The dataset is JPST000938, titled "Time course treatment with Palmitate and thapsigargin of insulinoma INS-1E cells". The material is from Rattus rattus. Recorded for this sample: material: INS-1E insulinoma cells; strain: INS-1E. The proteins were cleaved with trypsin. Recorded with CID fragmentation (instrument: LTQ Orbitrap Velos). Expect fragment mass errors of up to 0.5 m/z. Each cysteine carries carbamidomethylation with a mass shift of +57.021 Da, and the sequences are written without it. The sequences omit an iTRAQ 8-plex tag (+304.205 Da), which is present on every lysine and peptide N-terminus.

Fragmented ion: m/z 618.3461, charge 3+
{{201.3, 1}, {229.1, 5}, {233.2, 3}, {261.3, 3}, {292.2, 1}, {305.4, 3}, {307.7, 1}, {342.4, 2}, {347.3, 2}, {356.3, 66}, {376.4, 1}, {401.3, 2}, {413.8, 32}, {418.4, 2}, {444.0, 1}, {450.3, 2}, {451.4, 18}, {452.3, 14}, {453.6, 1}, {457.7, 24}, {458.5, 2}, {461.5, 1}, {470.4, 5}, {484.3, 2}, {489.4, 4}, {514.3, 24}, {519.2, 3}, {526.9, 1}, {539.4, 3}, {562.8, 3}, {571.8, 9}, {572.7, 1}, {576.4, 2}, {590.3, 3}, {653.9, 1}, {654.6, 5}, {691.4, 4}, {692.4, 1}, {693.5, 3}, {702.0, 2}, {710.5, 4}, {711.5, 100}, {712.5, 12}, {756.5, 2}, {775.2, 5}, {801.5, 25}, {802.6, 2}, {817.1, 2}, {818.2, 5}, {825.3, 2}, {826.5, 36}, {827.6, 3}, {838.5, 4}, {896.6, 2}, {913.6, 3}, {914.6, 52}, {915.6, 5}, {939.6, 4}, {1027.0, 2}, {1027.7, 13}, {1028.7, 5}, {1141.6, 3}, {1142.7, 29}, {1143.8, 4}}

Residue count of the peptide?
The peptide has 10 residues.

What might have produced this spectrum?
* FSDFLLDPYK | 0.99

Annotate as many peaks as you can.
356.3 is y3^2; 413.8 is y4^2; 451.4 is y1; 457.7 is b5^2; 470.4 is y5^2; 514.3 is b6^2; 539.4 is b2; 571.8 is b7^2; 654.6 is b3; 711.5 is y3; 712.5 is y3 iso1; 801.5 is b4; 802.6 is b4 iso1; 826.5 is y4; 827.6 is y4 iso1; 896.6 is b5-H2O; 914.6 is b5; 915.6 is b5 iso1; 939.6 is y5; 1027.7 is b6; 1028.7 is b6 iso1; 1142.7 is b7; 1143.8 is b7 iso1